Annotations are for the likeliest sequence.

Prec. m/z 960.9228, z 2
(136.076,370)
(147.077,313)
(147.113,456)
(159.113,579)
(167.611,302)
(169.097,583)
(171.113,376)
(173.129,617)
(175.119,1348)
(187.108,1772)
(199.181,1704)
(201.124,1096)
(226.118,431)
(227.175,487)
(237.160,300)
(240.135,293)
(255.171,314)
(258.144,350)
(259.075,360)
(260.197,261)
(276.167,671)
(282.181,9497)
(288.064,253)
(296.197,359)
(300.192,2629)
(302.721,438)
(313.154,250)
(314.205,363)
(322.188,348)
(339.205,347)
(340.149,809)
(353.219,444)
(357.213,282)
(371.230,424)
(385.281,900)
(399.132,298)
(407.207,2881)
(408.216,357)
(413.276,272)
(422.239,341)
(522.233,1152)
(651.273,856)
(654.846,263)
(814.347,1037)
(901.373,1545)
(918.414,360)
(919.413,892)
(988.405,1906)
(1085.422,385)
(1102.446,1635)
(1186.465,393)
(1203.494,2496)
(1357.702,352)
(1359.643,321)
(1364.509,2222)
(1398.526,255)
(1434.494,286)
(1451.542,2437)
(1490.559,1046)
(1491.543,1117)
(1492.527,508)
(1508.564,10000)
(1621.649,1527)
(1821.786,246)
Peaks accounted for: none made
Call: unidentified
Neutral mass: 1919.831 Da

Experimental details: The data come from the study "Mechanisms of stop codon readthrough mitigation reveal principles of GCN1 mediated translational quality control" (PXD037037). The study covers Caenorhabditis elegans and Homo sapiens. The digest was prepared with trypsin. Fragmentation was carried out by HCD, with Q Exactive HF as the instrument.